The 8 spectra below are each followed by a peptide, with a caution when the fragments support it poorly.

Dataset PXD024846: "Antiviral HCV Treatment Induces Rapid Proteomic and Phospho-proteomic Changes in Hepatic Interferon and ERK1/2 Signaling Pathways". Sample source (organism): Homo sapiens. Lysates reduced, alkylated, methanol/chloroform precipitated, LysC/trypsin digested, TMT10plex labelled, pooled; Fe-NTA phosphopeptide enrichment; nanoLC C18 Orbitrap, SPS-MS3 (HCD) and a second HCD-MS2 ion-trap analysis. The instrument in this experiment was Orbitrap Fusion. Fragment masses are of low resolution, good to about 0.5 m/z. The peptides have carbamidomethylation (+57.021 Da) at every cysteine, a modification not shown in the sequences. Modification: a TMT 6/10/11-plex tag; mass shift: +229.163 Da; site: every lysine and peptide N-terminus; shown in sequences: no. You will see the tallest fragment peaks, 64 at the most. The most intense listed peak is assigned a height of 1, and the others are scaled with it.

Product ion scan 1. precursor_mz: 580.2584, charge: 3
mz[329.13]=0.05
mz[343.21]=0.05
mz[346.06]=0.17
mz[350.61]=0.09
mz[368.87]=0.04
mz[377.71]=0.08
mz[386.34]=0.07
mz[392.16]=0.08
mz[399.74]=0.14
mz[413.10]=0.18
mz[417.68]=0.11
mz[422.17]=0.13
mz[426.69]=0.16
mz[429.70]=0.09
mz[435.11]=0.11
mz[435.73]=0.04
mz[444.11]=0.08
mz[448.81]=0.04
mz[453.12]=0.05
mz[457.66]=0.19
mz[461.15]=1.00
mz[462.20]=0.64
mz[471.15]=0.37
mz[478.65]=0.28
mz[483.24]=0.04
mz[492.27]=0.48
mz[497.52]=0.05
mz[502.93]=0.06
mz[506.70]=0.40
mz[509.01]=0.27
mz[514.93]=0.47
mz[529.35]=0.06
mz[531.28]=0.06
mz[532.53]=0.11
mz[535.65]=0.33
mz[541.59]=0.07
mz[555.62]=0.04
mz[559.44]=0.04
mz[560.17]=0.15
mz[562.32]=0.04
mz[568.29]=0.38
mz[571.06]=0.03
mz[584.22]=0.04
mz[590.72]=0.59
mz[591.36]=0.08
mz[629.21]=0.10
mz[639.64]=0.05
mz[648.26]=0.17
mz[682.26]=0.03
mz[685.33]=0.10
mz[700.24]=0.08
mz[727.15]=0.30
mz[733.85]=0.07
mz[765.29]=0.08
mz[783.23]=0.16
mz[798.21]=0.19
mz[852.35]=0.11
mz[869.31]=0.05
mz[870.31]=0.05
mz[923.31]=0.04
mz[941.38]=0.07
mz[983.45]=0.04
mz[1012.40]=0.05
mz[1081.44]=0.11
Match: TAS[+79.9663]LTSAAS[+79.9663]VDGNR [80%]; else T[+79.9663]ASLTSAAS[+79.9663]VDGNR [20%]
From protein: Protein NDRG2 (NDRG2, Q9UN36)
Peak assignments (best match): 329.13 [y(3)-NH3]; 346.06 [y(3)]; 350.61 [y(7)-H3PO4++]; 386.34 [y(8)-H3PO4++]; 392.16 [b(5)++]; 399.74 [y(7)++]; 422.17 [b(7)-H3PO4++]; 429.70 [y(9)-H3PO4++]; 435.11 [y(8)++]; 444.11 [y(4)-NH3]; 457.66 [b(8)-H3PO4++]; 461.15 [y(4)]; 471.15 [b(7)++ or b(3)-H3PO4]; 478.65 [y(9)++]; 506.70 [b(8)++]; 529.35 [y(10)++]; 560.17 [y(5)]; 584.22 [b(4)-H3PO4]; 590.72 [b(10)-H3PO4++ or b(9)++]; 629.21 [y(6)-H3PO4]; 639.64 [b(10)++]; 648.26 [b(11)-H3PO4++]; 682.26 [b(4)]; 685.33 [b(5)-H3PO4]; 700.24 [y(7)-H3PO4]; 727.15 [y(6)]; 733.85 [b(13)-H3PO4++]; 765.29 [b(5)-H2O]; 783.23 [b(5) or b(13)++]; 798.21 [y(7)]; 852.35 [b(6)-H2O]; 869.31 [y(8)]; 923.31 [b(7)-H2O]; 941.38 [b(7)]; 1012.40 [b(8)]; 1081.44 [b(9)-H3PO4]

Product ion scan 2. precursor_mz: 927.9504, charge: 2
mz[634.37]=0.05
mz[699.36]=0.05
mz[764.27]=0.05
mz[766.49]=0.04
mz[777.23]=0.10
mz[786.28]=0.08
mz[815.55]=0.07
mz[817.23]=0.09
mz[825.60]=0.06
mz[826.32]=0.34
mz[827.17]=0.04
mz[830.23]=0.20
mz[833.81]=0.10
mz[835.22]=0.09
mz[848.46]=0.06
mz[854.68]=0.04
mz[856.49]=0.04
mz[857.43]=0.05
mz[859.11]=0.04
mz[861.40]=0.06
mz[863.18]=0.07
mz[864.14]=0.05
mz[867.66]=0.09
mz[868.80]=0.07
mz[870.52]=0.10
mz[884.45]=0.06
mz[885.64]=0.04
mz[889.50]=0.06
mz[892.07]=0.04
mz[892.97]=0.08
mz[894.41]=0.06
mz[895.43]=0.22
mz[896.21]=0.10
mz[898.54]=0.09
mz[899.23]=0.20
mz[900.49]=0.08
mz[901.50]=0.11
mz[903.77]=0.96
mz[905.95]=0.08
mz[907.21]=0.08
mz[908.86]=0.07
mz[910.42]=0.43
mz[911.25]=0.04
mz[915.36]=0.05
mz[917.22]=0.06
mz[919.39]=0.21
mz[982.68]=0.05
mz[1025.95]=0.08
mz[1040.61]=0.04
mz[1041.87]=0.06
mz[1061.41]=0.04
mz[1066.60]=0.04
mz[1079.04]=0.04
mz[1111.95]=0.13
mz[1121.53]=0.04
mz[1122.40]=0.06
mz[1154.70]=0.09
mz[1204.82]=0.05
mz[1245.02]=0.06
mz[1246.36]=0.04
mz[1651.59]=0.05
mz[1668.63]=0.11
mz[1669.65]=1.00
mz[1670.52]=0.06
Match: none found

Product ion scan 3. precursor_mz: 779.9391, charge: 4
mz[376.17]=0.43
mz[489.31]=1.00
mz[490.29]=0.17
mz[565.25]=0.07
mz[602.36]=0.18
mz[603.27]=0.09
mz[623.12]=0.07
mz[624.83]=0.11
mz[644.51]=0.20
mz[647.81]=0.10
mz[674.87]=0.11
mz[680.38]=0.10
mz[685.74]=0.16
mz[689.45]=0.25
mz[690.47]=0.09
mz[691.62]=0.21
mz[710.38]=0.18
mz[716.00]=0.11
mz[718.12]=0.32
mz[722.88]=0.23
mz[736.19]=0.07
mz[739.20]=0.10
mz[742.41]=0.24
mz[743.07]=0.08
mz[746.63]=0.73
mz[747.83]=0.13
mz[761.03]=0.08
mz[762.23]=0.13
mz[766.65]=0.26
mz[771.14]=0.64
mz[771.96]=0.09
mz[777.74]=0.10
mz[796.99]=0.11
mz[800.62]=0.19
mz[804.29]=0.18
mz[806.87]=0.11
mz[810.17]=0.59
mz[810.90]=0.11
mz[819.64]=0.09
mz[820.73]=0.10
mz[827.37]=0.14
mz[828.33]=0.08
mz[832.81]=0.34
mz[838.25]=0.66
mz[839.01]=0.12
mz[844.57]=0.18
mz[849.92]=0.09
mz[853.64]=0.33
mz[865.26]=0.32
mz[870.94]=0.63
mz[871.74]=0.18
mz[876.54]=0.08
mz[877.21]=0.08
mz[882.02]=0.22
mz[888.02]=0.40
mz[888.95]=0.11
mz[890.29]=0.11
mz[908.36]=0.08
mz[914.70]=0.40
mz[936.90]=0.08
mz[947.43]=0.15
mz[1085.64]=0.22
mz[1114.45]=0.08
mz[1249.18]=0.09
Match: KPAFNLSAFGTLS[+79.9663]PSLGNSSILK [95%]
Modified residues: phosphorylation on S13
Calculated mass: 3115.7291 Da
Error: -0.6 ppm
Bonds covered: 12 of 22
From protein: Nuclear pore complex protein Nup153 (NUP153, P49790)
Peak assignments: 376.17 [y(1)]; 489.31 [y(2)]; 490.29 [y(2) iso1]; 602.36 [y(3)]; 603.27 [y(3) iso1]; 623.12 [y(10)++]; 644.51 [b(8)++]; 689.45 [y(4)]; 690.47 [y(4) iso1]; 718.12 [b(9)++]; 746.63 [b(10)++]; 796.99 [b(11)++]; 844.57 [b(12)-H2O++]; 853.64 [b(12)++]; 888.02 [b(13)-H3PO4++]; 947.43 [y(7)]; 1085.64 [b(16)++]; 1114.45 [b(17)++]; 1249.18 [b(20)-H2O++]

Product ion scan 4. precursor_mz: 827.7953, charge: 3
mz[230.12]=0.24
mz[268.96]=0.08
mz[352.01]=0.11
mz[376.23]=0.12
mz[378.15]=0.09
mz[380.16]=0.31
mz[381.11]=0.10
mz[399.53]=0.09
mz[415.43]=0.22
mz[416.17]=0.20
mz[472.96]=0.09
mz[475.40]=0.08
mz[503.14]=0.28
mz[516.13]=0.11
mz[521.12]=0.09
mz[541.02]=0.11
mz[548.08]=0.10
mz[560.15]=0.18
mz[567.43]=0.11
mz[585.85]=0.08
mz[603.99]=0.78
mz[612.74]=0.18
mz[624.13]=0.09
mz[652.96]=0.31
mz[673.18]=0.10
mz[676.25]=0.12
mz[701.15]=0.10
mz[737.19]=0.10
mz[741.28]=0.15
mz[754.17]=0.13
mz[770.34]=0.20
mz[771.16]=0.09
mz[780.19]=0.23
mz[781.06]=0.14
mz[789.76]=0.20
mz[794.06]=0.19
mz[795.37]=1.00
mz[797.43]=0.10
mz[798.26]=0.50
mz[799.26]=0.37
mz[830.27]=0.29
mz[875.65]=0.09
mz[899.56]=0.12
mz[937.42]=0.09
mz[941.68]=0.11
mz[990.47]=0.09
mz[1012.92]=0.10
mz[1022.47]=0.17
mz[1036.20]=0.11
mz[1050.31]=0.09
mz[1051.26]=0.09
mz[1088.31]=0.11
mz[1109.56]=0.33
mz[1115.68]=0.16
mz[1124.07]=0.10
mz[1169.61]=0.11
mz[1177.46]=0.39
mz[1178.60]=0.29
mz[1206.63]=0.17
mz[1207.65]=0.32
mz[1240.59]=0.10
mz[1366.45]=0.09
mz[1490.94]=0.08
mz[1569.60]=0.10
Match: GESPPTPPGQPPIS[+79.9663]PKK [99%]
Modified residues: phosphorylation on S14
Calculated mass: 2480.3649 Da
Error: -0.3 ppm
Bonds covered: 8 of 16
From protein: Phosphatidylinositol 3,4,5-trisphosphate 5-phosphatase 1 (INPP5D, Q92835)
Peak assignments: 376.23 [y(1)]; 416.17 [b(2)]; 503.14 [b(3)]; 516.13 [b(9)-H2O++]; 603.99 [y(7)-H3PO4++]; 652.96 [y(7)++]; 770.34 [a(6)]; 794.06 [y(10)++]; 795.37 [precursor-H3PO4+++]; 798.26 [b(6)]; 899.56 [y(4)-H3PO4]; 941.68 [y(13)++]; 990.47 [y(14)++]; 1109.56 [y(6)-H3PO4]; 1177.46 [b(10)]; 1178.60 [b(10) iso1]; 1206.63 [y(7)-H3PO4]; 1207.65 [y(6)]

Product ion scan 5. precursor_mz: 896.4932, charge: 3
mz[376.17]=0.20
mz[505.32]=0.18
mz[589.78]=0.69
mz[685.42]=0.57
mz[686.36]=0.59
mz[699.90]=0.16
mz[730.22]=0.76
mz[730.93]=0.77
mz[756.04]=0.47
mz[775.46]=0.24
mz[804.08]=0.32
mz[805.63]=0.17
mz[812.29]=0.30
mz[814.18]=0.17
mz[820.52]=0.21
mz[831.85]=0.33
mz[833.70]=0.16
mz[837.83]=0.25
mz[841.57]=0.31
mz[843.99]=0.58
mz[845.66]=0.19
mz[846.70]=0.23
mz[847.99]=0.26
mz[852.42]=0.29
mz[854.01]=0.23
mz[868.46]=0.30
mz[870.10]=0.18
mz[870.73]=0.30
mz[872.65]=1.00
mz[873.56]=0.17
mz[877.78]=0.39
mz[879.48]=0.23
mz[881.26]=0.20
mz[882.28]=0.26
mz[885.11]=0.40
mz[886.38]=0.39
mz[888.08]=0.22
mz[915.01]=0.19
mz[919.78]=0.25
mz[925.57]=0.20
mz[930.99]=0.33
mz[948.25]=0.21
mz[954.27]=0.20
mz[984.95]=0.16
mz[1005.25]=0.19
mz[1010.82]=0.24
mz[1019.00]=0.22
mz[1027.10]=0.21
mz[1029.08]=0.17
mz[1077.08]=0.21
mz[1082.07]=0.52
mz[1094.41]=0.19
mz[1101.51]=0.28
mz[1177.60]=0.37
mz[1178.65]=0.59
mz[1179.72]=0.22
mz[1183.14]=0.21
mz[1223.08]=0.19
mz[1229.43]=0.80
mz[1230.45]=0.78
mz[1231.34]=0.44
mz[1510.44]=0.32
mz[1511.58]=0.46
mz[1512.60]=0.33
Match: no reliable match

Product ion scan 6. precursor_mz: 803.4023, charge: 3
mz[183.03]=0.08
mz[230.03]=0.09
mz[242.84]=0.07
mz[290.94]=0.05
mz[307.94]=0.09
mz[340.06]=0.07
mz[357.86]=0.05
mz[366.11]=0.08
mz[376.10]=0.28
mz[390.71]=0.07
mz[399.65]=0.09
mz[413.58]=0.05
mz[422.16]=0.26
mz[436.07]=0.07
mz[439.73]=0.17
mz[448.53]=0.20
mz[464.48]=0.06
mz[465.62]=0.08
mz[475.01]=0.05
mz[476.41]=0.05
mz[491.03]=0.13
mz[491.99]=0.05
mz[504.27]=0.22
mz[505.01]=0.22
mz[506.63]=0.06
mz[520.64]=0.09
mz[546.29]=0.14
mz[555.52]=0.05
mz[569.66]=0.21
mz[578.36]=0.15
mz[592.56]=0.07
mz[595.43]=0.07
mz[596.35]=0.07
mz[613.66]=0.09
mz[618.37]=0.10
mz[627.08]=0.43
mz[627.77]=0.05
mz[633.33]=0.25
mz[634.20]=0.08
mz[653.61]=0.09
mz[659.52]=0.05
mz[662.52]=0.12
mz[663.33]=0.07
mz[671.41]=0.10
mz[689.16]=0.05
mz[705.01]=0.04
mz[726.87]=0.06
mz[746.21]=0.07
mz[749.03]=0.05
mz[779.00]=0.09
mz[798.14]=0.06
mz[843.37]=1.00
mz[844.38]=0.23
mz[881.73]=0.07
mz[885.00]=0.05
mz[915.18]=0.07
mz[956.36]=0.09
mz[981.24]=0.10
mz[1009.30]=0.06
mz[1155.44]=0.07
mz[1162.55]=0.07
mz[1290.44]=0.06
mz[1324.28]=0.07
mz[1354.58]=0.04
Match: HSQS[+79.9663]M[+15.9949]IEDAQLPLEQK [60%]; else HS[+79.9663]QSM[+15.9949]IEDAQLPLEQK [40%]
From protein: Ras GTPase-activating-like protein IQGAP2 (IQGAP2, Q13576)
Peak assignments (best match): 376.10 [y(1)]; 399.65 [b(5)-H3PO4++]; 422.16 [y(5)++]; 436.07 [b(2)-H2O]; 448.53 [b(5)++]; 504.27 [y(2)]; 505.01 [b(6)++]; 520.64 [b(7)-H3PO4++]; 578.36 [y(8)++ or b(8)-H3PO4++]; 613.66 [b(9)-H3PO4++]; 618.37 [b(8)-H2O++]; 627.08 [b(8)++]; 633.33 [y(3)]; 634.20 [y(3) iso1]; 653.61 [b(9)-H2O++]; 662.52 [b(9)++]; 726.87 [b(10)++]; 746.21 [y(4)]; 798.14 [b(5)-H3PO4]; 843.37 [y(5)]; 844.38 [y(5) iso1]; 956.36 [y(6)]; 981.24 [a(6)]; 1009.30 [b(6)]; 1324.28 [b(9)]; 1354.58 [b(10)-H3PO4]

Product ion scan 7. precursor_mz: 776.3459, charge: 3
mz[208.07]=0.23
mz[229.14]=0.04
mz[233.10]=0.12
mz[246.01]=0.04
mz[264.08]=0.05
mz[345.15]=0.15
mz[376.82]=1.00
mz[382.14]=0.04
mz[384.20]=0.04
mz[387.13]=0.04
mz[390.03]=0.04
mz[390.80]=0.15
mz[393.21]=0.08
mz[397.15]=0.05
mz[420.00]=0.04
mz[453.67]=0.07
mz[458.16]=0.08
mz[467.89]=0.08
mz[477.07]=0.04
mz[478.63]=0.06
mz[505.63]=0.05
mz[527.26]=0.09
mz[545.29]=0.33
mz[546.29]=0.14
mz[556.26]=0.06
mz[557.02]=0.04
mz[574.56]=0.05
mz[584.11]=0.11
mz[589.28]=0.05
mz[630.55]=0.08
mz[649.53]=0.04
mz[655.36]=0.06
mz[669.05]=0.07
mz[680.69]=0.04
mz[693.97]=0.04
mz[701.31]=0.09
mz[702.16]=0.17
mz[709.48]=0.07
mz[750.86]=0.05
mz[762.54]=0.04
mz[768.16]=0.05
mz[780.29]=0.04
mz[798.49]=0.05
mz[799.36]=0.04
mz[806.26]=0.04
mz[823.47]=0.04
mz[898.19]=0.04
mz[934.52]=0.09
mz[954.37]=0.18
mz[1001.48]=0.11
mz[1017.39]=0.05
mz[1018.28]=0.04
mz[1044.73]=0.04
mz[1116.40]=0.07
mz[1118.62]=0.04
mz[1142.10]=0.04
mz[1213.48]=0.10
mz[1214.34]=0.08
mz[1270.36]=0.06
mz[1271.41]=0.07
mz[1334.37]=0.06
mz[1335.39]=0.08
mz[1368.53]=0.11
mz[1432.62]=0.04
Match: no peptide assigned

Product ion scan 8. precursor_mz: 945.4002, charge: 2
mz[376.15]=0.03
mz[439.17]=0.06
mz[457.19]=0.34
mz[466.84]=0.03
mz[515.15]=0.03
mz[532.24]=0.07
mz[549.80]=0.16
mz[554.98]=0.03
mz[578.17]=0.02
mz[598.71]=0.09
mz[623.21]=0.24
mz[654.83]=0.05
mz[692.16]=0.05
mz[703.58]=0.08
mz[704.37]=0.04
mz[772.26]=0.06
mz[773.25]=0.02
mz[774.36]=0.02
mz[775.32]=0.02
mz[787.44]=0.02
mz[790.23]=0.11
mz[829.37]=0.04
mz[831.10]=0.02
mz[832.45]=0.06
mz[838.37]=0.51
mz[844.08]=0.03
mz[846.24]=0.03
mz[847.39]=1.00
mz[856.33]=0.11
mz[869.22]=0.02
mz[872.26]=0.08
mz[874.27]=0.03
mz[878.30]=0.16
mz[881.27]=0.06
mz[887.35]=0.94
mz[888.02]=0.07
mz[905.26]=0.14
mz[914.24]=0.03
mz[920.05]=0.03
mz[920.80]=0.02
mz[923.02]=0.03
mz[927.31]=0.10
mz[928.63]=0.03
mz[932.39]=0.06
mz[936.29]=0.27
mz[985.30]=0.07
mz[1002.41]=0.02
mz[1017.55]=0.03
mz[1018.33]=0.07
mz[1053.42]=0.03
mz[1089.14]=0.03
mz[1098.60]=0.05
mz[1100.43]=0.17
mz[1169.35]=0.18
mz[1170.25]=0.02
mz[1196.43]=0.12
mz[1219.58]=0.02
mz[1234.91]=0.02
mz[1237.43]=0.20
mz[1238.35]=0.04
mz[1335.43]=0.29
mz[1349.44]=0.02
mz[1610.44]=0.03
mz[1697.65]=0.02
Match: unassigned